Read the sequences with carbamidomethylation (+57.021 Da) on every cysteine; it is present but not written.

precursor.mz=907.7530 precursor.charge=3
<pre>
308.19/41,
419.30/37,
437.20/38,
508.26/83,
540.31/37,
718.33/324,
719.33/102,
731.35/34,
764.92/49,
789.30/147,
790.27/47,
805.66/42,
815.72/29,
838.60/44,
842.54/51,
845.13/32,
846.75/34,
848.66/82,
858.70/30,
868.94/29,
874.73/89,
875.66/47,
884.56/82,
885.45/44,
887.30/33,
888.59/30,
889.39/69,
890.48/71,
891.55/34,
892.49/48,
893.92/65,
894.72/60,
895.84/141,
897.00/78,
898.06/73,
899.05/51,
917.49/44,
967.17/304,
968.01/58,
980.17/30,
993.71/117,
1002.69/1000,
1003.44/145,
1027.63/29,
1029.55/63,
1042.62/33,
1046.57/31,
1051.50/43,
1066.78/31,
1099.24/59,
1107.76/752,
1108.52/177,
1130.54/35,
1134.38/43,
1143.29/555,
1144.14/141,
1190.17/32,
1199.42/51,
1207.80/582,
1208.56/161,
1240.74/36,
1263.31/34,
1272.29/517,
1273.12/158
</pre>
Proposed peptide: LKTTN(deam)GDNALTEGTEEEKAPIAEEC 0.80; alternatively LKTTNGDN(deam)ALTEGTEEEKAPIAEEC 0.10
Observed mass: 2720.237 Da
Peak identities for the leading candidate:
308.19: y2
437.20: y3
508.26: y4
718.33: y6
789.30: y7
917.49: y8
1046.57: y9
1190.17: y22^2+
1240.74: y23^2+
731.35: b7
1029.55: b10
1130.54: b11
967.17: b18^2+
1002.69: b19^2+
1107.76: b21^2+
1143.29: b22^2+
1207.80: b23^2+
1272.29: b24^2+
848.66: b24^3+
993.71: b19-H2O^2+
719.33: y6 iso1
790.27: y7 iso1

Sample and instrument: The sample was sourced from Magallana gigas. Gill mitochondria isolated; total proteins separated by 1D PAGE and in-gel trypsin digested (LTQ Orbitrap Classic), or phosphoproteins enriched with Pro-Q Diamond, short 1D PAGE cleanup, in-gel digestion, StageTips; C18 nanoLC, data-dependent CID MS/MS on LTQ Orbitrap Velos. Sample conditions: material: gill mitochondria; extract: phosphoprotein-enriched mitochondrial proteins. The protease here was trypsin. Fragment masses are of low resolution, good to about 0.5 m/z.